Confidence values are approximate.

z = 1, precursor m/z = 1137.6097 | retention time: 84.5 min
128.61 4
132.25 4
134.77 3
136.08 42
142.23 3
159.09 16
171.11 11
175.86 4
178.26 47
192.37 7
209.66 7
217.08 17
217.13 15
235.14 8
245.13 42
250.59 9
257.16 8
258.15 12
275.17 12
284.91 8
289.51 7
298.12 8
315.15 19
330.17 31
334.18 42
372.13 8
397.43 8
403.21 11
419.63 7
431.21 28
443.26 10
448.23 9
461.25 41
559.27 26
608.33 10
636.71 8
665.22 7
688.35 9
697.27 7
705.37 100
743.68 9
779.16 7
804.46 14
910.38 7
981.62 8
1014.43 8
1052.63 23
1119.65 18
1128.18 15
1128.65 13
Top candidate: AVYVPFWQK [firm, 99%]
Mods: none; Cleavages seen: 6 of 8; Source protein: Transcription termination factor 1 (TTF1, Q15361); Protein positions: 809-817; Stretches of unproven order: A1-V2, Q8-K9
Labelled peaks:
128.61 4 unknown
132.25 4 unknown
134.77 3 unknown
136.08 42 Imm-Y
142.23 3 unknown
159.09 16 Imm-W
171.11 11 b2
175.86 4 unknown
178.26 47 unknown
192.37 7 unknown
209.66 7 unknown
217.08 17 unknown
217.13 15 unknown
235.14 8 unknown
245.13 42 unknown
250.59 9 unknown
257.16 8 y2-H2O
258.15 12 unknown
275.17 12 y2
284.91 8 unknown
289.51 7 unknown
298.12 8 unknown
315.15 19 unknown
330.17 31 unknown
334.18 42 b3
372.13 8 unknown
397.43 8 unknown
403.21 11 unknown
419.63 7 unknown
431.21 28 unknown
443.26 10 unknown
448.23 9 unknown
461.25 41 y3
559.27 26 int. PFWQ
608.33 10 y4
636.71 8 unknown
665.22 7 unknown
688.35 9 y5-NH3
697.27 7 unknown
705.37 100 y5
743.68 9 unknown
779.16 7 unknown
804.46 14 unknown
910.38 7 unknown
981.62 8 unknown
1014.43 8 unknown
1052.63 23 unknown
1119.65 18 unknown
1128.18 15 unknown
1128.65 13 unknown

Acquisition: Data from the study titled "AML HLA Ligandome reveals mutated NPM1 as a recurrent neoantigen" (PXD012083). The origin of the sample is Homo sapiens. Recorded for this sample: clinical group: acute myeloid leukemia; extract: HLA-bound peptides (immunoprecipitation). These are peptides measured without any protease digest. MS2 fragmentation method: HCD.